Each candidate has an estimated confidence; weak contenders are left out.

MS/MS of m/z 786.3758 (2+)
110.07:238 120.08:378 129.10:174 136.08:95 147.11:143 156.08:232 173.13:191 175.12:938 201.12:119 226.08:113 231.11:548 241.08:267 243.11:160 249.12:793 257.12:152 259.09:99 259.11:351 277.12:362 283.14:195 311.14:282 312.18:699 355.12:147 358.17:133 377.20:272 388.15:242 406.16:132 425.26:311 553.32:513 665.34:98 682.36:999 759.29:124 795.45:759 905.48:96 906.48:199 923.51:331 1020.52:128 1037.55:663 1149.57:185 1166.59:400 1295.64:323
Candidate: EFEENQIEQIHR (prob. 99%)
Chemical formula: C67H102N20O24 | Calculated monoisotopic mass: 1570.7376 Da | Precursor error: -0.3 ppm | Share of listed intensity explained: 74% | Bonds covered: 10 of 11 | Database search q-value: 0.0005
Fragment annotation:
H immonium	110.07
F immonium	120.08
y1	175.12
int(NQ)	243.11
a2	249.12
b2-H2O	259.11
b2	277.12
y2	312.18
b3-H2O	388.15
b3	406.16
y3	425.26
y4	553.32
y5-NH3	665.34
y5	682.36
b6-H2O	759.29
y6	795.45
y7-NH3	906.48
y7	923.51
y8-NH3	1020.52
y8	1037.55
y9-NH3	1149.57
y9	1166.59
y10	1295.64

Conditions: Species in the dataset: Spodoptera frugiperda and Trichoplusia ni. Recorded for this sample: strain: Sf21; material: cells; extract: tryptic peptides, high pH reversed-phase prefractionated; method: MaxQuant Andromeda peak list, HCD FTMS. Peptides were produced with trypsin as the protease. The peak lists were processed by MaxQuant, which moves fragments of known charge to their 1+ m/z.